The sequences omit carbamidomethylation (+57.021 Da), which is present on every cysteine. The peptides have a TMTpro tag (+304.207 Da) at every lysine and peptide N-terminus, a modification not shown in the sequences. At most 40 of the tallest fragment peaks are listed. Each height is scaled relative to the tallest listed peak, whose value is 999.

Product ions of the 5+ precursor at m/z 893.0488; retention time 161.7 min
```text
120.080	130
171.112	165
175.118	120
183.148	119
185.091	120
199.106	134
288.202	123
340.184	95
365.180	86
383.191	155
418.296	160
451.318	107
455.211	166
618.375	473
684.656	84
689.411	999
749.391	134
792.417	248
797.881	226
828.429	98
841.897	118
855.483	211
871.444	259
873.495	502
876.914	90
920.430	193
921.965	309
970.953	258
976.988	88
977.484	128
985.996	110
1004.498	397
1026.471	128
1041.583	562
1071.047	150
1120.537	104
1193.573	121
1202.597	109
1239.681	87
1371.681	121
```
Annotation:
120.080 immonium F
171.112 int(GL)
175.118 y1
185.091 int(PS)
199.106 int(PT)
288.202 y2
340.184 int(PLE)
383.191 int(PTPS)
418.296 b1
455.211 int(PLED)
618.375 b3
689.411 b4
792.417 y6
797.881 y13++
855.483 b6-H2O
871.444 y16-H3PO4++
873.495 b6
876.914 y15++
920.430 y16++
921.965 y17-H3PO4++
970.953 y17++
985.996 y18-H3PO4++
1004.498 y8
1026.471 y18-NH3++
1041.583 b8
1071.047 y20-H3PO4++
1193.573 y21++
1239.681 b10
1371.681 y25-H3PO4++
Proposed peptides:
1. LAEAPSPAPTPSPTPLEDFGLQTSASPGRLS[Phospho]PDFVEELR (fairly confident, 85%)
2. none of these (doubtful, 15%)
Modified residues: phosphorylation on S31
Elemental formula: C189[13C]7H308N47[15N]2O67P
Calculated mass: 4460.2113 Da
Intensity explained: 85%
Backbone bonds with an ion: 15 of 38
Neutral mass: 4460.208 Da
Stretches of unproven order: A2-E3, P5-S6, P7-A8, P9-T10, P11-D18, F19-Q22, A25-S26, P27-S31, P32-D33, F34-E37

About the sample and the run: TMT-labelled peptides enriched for phosphopeptides (pS/pT/pY), fractionated, analysed by LC-MS with a 180 min gradient. The sample: fraction: 1. Protease: trypsin. Peptide fragmentation: HCD.